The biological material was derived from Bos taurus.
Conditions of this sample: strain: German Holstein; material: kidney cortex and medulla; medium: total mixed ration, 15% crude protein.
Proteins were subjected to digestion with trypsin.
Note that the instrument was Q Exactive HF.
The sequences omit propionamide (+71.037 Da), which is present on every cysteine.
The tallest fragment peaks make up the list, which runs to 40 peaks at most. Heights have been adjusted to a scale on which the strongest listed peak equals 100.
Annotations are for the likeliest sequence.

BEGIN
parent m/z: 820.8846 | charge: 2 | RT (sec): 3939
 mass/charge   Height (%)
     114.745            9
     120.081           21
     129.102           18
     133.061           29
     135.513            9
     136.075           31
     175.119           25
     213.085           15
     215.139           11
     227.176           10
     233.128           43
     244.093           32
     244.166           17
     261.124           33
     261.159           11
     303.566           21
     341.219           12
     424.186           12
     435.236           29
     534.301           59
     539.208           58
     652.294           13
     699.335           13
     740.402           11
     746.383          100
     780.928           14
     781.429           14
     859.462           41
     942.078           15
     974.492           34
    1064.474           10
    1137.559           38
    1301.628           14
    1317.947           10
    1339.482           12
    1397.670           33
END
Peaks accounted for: y6 (746.38) | y4 (534.30) | PY-CO internal (233.13) | y7 (859.46) | y9 (1137.56) | y8 (974.49) | PY internal (261.12) | y11 (1397.67) | b2 (244.09) | imm(Y) (136.08) | y3 (435.24) | y1 (175.12) | PD internal (213.09) | y11++ (699.34) | PYYDI internal (652.29) | PYY internal (424.19)
Likeliest peptide: DQPYYDIPDVPYR [0.99]
Theoretical neutral mass: 1639.7518 Da
Bond coverage: 8 of 12
Residues the ladder does not order: D1-Q2, P3-Y4, P8-D9, P11-Y12